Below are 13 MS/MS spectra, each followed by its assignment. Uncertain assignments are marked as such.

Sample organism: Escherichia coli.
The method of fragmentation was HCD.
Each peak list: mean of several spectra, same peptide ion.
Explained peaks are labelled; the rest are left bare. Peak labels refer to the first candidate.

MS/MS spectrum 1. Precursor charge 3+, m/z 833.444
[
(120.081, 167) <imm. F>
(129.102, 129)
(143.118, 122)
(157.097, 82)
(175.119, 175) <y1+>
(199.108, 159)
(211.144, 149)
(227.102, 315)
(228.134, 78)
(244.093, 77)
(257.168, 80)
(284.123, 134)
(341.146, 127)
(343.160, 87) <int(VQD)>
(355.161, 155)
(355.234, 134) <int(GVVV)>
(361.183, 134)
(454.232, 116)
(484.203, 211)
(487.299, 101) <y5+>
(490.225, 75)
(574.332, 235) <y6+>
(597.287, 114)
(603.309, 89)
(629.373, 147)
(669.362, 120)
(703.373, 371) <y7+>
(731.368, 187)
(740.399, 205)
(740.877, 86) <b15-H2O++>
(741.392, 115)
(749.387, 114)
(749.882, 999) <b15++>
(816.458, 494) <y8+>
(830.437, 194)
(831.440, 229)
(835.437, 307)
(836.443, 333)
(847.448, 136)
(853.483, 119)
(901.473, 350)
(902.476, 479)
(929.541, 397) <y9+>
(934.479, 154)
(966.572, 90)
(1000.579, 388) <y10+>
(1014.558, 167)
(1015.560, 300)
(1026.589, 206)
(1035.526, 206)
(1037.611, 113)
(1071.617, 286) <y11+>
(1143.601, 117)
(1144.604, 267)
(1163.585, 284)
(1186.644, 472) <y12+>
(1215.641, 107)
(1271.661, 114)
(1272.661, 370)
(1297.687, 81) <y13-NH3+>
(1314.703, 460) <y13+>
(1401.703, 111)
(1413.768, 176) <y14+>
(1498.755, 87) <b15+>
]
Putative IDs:
#1 SCAHFGVKGVVVQDAALLESGAAIR [90%]

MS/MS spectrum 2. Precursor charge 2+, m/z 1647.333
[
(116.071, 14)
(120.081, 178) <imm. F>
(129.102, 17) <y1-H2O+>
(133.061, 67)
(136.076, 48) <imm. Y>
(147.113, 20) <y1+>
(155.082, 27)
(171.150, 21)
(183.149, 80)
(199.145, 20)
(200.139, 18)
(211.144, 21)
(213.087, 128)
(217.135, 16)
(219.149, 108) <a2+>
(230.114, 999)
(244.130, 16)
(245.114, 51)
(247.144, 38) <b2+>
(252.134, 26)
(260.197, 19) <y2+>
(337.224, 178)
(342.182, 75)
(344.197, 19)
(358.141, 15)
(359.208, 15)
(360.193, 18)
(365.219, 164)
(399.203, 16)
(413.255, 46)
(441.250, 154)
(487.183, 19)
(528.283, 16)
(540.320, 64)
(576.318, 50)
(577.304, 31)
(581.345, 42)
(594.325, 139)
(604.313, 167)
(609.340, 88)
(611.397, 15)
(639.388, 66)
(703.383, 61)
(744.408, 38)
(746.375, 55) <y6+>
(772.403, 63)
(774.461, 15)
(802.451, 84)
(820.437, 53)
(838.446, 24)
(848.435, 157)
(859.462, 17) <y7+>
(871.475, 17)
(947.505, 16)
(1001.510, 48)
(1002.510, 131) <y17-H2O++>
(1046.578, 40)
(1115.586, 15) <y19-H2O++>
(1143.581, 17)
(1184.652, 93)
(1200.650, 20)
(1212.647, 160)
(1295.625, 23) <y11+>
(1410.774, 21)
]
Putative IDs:
#1 FVLSNGHGSM(ox)LIYSLLHLTGYDLPMEELK [50%]
#2 FVLSNGHGSMLIYSLLH(ox)LTGYDLPMEELK [5%]
Same sequence; the site is what is uncertain.

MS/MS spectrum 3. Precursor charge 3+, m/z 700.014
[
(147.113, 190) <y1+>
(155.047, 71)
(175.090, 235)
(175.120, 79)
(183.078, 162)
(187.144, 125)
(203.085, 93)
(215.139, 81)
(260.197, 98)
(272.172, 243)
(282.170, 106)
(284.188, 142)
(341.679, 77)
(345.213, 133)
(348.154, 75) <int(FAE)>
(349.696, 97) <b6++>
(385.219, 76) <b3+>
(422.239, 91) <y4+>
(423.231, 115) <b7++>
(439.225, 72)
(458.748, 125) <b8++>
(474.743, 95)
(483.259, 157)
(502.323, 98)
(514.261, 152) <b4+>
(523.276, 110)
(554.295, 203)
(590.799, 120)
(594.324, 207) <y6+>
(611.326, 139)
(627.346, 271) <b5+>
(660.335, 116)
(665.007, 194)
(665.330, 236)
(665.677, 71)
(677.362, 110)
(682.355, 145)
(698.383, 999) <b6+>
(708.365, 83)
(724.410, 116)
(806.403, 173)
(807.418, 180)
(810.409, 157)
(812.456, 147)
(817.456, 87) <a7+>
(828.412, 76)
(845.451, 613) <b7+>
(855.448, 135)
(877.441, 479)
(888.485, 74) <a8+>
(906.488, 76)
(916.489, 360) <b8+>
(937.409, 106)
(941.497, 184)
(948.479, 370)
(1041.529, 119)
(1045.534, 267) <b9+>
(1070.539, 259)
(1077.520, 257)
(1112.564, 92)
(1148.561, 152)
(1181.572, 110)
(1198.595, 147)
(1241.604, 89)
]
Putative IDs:
#1 RIDEIAFAEAAEM(cam)ATFGAK [85%]
#2 RIDEIAFAEAAE(cam)MATFGAK [10%]
Same sequence; the site is what is uncertain.

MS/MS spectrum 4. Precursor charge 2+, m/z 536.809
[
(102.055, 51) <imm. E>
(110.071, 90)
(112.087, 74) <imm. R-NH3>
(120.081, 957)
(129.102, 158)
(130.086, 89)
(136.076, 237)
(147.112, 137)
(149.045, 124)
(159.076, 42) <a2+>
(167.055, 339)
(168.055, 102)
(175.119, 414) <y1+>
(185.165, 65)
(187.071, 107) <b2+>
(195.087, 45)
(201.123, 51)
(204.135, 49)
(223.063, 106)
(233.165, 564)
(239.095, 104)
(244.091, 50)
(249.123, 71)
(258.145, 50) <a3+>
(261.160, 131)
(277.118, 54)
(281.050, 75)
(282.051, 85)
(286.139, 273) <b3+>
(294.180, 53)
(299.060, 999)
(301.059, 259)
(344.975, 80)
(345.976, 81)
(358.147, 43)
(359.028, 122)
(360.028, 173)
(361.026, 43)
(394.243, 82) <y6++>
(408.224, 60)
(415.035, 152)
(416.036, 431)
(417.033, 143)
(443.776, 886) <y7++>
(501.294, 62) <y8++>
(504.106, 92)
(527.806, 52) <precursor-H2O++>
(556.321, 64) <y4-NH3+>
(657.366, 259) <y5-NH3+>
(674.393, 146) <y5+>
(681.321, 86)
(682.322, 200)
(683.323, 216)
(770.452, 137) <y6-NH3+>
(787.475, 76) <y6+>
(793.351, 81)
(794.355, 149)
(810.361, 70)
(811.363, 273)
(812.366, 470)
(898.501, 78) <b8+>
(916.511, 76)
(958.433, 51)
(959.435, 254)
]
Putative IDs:
#1 ADVLTELRR [99%]

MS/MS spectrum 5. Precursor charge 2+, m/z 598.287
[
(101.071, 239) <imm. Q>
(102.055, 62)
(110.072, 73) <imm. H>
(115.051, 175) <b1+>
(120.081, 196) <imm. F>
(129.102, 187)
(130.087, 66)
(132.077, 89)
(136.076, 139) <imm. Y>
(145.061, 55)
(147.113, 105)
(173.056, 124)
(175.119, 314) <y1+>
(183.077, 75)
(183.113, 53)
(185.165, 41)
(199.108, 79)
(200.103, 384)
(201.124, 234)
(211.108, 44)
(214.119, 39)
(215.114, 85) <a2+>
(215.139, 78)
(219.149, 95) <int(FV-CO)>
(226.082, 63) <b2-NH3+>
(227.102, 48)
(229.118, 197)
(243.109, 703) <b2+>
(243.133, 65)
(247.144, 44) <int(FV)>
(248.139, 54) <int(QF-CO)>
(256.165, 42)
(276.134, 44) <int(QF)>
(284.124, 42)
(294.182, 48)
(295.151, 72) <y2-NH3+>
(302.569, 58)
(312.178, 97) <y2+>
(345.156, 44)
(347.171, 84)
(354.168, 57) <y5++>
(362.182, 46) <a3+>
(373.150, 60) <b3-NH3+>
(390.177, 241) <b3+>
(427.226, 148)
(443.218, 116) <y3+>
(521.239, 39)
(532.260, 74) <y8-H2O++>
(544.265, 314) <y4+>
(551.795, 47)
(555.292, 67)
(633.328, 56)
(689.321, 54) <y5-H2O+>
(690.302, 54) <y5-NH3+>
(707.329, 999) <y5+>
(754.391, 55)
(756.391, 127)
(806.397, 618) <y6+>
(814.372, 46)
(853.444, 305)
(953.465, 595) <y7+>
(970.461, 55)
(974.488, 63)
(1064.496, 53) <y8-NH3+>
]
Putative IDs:
#1 (carb)-AQFVYTMHR [99%]

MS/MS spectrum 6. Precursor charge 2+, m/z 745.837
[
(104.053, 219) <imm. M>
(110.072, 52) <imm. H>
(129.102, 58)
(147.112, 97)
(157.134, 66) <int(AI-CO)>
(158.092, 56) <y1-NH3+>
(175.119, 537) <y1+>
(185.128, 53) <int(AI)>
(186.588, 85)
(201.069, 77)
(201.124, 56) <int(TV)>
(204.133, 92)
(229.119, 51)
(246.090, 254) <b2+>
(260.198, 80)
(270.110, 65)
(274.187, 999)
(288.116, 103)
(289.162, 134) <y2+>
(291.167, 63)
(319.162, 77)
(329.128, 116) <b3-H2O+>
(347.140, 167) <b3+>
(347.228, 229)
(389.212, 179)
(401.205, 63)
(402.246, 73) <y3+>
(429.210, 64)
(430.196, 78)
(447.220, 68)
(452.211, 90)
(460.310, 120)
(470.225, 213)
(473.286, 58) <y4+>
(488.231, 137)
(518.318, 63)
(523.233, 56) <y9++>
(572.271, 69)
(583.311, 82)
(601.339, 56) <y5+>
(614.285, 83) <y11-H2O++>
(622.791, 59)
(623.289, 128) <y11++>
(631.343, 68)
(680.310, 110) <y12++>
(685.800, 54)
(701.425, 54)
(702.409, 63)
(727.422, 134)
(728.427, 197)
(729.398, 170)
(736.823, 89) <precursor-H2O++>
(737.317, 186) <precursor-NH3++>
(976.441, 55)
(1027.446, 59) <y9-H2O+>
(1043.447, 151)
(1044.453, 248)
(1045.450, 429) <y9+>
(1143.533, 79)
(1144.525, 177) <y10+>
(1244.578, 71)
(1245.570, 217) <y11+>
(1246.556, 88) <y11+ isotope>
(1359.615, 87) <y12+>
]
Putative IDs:
#1 MNTVCTHCQAINR [99%]

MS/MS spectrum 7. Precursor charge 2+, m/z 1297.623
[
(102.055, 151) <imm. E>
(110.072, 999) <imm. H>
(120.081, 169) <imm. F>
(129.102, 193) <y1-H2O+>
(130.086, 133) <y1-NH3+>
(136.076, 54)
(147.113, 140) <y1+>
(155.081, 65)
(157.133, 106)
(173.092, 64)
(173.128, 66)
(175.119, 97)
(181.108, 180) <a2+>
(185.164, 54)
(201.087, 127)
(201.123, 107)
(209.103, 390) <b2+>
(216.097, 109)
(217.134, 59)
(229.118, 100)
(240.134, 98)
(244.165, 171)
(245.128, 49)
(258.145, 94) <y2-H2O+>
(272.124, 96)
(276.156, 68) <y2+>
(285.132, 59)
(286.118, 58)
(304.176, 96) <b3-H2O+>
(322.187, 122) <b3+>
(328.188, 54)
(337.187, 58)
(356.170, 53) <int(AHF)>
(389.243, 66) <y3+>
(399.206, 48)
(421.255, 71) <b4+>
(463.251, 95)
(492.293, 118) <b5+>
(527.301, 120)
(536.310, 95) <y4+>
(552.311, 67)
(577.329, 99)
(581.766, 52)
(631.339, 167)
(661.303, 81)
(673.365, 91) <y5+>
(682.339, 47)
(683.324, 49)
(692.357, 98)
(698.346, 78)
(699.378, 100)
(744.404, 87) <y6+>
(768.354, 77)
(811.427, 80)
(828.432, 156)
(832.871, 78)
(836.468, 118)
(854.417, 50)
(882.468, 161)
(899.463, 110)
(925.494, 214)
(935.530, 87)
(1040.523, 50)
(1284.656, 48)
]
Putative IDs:
#1 HAIVAITEHM(ox)C(cam)DVDELAHFIEK [85%]

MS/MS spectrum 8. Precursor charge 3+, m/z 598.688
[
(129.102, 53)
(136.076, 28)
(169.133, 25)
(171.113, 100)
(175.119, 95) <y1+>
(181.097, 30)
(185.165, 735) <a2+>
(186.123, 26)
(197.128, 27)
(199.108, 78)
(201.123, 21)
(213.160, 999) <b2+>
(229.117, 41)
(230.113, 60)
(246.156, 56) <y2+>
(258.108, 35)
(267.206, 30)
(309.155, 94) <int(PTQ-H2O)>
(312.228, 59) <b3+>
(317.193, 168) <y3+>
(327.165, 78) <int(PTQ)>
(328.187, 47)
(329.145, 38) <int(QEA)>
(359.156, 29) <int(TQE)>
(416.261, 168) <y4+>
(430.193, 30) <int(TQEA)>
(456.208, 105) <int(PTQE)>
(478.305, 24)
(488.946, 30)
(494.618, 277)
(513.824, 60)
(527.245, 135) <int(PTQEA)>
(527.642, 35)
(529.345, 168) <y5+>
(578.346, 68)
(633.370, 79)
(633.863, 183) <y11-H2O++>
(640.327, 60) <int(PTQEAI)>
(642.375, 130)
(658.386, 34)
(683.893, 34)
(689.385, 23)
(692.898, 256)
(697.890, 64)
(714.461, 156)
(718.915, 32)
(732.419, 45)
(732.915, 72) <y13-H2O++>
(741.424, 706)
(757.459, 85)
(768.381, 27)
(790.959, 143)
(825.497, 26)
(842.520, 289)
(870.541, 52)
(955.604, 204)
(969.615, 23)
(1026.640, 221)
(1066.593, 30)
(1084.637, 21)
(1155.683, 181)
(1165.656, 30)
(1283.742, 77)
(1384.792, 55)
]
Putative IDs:
#1 VLVPTQEAIQK(cm)LVAAR [90%]

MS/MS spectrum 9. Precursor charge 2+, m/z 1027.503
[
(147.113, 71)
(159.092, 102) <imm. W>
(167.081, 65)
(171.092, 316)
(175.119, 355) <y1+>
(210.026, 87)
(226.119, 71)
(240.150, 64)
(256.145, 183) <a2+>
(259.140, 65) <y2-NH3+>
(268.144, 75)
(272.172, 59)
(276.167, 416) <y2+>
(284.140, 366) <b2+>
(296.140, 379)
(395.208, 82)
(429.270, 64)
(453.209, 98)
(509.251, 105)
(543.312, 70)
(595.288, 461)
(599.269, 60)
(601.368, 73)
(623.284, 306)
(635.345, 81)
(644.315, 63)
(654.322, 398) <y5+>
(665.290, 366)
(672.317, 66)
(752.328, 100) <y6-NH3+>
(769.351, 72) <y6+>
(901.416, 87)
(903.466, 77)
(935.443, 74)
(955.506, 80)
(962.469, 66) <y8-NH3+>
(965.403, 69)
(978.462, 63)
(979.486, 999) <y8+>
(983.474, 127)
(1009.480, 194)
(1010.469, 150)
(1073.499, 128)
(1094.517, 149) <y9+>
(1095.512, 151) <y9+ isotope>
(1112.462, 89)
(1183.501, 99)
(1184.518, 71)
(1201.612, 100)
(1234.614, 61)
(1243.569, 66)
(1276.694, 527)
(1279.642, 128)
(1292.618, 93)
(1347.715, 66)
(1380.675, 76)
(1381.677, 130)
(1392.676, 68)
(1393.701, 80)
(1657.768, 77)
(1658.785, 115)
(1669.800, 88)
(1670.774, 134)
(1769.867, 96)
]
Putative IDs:
#1 PWVGGYT(me)GKDPLDNTYTR [90%]

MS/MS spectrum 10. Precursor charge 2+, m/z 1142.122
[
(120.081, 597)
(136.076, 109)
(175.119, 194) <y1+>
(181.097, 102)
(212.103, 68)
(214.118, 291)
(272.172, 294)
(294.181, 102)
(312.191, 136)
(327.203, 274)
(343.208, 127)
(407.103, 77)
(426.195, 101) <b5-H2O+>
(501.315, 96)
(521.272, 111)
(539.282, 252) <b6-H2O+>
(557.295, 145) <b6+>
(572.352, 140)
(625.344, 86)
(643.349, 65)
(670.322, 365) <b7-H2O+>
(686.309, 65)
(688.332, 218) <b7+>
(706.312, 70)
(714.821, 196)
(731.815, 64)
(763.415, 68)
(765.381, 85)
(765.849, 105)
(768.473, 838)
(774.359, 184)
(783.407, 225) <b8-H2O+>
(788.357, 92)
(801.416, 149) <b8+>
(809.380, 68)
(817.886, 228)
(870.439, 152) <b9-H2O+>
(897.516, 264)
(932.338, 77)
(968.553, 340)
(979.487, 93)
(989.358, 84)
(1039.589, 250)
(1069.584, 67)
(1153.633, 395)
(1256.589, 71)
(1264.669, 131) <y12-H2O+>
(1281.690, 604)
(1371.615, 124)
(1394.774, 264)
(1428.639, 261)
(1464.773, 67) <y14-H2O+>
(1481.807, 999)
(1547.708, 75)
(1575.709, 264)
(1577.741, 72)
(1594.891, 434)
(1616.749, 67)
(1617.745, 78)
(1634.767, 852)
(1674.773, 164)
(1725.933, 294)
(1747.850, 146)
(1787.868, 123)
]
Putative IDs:
#1 SGTPTLMISIQNAVEPVASLVR [60%]

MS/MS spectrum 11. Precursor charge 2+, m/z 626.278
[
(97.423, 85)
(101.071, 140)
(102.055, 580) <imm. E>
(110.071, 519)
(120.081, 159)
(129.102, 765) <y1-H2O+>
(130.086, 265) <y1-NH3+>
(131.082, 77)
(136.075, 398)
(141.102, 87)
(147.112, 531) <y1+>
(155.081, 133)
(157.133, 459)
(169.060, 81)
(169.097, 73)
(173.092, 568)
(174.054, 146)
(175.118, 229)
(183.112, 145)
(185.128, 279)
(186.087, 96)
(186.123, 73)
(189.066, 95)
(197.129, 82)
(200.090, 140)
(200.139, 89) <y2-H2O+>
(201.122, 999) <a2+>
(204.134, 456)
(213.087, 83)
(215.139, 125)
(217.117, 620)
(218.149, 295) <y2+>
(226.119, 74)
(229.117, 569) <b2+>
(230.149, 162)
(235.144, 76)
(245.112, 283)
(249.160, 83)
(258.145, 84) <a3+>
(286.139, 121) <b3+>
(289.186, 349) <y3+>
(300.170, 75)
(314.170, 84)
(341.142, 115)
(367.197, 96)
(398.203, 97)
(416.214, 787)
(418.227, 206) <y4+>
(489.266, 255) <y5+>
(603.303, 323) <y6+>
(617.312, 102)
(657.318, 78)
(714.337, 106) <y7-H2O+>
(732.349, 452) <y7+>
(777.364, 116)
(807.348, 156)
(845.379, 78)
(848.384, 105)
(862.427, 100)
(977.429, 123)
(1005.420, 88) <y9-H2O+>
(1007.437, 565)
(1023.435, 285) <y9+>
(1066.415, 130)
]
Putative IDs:
#1 VEGW(triox)ENAEAAK [99%]

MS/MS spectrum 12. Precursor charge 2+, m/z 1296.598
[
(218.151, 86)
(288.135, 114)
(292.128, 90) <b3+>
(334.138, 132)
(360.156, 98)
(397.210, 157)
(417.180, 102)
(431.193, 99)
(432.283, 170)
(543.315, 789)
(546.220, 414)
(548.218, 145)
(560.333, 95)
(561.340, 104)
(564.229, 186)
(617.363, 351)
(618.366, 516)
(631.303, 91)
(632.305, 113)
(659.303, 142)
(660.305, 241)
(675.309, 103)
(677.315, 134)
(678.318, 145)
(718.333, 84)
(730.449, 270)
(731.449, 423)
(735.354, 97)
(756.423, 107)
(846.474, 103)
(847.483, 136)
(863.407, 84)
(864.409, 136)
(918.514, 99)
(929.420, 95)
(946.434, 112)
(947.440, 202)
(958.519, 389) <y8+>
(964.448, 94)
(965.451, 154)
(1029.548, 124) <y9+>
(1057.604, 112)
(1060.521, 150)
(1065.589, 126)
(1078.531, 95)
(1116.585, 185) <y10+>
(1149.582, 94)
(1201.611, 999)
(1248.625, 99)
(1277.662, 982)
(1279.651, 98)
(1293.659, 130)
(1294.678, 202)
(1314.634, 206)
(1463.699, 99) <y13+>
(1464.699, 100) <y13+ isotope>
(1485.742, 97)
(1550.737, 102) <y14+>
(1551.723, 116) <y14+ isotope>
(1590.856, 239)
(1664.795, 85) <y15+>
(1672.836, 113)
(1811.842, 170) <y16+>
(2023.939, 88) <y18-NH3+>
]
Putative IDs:
#1 SFGA(me3)M(ox)QTFNSSEMSAPQMQSVLR [90%]

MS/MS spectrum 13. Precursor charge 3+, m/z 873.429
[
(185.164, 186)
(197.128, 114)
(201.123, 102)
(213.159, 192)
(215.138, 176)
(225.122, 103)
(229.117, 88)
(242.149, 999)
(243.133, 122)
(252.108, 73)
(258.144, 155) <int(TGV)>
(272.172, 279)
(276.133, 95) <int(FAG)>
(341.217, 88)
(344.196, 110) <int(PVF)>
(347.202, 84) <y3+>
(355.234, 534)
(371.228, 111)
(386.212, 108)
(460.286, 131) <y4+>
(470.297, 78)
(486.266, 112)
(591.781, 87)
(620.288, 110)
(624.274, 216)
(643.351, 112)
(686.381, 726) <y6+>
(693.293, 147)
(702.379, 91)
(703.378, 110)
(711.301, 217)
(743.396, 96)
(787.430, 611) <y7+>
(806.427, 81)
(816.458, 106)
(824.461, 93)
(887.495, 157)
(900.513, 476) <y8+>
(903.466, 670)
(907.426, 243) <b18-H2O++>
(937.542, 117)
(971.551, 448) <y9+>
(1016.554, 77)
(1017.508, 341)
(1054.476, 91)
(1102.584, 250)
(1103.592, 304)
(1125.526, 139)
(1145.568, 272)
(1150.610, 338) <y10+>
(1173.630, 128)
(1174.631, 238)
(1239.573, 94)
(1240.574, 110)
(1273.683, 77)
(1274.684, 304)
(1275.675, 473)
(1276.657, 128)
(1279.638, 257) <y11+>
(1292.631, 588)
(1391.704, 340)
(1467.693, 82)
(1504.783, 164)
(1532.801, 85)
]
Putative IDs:
#1 DHDTGVSPVFAGGVEY(ox)AITPEIATR [90%]